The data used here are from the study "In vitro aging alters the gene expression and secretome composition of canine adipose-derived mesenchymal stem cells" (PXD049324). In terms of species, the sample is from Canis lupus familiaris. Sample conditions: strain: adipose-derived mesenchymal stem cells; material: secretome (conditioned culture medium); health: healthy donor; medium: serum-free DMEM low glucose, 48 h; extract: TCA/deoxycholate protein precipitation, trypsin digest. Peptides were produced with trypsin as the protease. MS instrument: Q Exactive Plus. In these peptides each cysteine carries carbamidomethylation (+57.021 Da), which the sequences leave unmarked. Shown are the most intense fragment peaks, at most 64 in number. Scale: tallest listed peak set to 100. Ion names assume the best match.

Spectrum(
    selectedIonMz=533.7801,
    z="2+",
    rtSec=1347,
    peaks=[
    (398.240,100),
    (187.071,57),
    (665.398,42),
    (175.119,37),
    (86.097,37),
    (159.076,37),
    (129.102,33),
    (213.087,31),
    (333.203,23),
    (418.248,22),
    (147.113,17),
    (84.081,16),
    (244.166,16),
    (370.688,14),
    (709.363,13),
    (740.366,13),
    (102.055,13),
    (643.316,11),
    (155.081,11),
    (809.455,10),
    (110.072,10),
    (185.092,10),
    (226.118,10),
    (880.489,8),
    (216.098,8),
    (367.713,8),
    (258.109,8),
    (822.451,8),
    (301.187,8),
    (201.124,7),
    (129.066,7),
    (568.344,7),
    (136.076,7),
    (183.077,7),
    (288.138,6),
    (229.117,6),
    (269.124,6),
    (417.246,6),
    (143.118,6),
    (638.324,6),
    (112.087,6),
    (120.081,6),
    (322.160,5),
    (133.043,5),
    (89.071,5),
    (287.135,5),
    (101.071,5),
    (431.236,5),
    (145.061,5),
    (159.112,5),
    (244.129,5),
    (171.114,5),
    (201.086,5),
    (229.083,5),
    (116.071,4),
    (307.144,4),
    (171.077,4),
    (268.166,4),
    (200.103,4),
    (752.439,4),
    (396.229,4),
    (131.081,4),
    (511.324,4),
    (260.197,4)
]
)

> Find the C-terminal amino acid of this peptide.
The residue is lysine (K).

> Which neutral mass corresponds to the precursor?
Multiplying (m/z − 1.00728) by 2 gives a neutral mass of 1065.546 Da.

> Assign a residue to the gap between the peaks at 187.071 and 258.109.
Delta = 71.038; match: alanine (A) (residue mass 71.037).

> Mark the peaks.
84.081 = immonium K-NH3, 86.097 = immonium L/I, 101.071 = internal AG-CO, 102.055 = immonium E, 129.066 = internal AG, 129.102 = y1-H2O+, 143.118 = internal GI-CO, 145.061 = internal GS, 147.113 = y1+, 155.081 = internal PG, 159.076 = a2+, 171.114 = internal GI, 183.077 = internal EA-H2O, 185.092 = internal SP, 187.071 = b2+, 201.086 = internal EA, 216.098 = internal AGS, 244.166 = y2+, 258.109 = b3+, 268.166 = internal PGI, 301.187 = y3+, 333.203 = y7++, 367.713 = y8-H2O++, 396.229 = y9-H2O++, 398.240 = y4+, 511.324 = y5+, 568.344 = y6+, 665.398 = y7+, 809.455 = y9+, 880.489 = y10+

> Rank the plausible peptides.
GEAGSPGIPGPK
Match probability: 99%

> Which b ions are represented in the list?
b2 and b3.

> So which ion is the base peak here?
The peak at m/z 398.240 is assigned to y4+, which represents the last 4 residues (PGPK), charge 1+.

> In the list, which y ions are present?
y1, y2, y3, y4, y5, y6, y7, y9 and y10.

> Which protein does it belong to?
Collagen type III alpha 1 chain (COL3A1, A0A8C0MYN9), residues 450 to 461.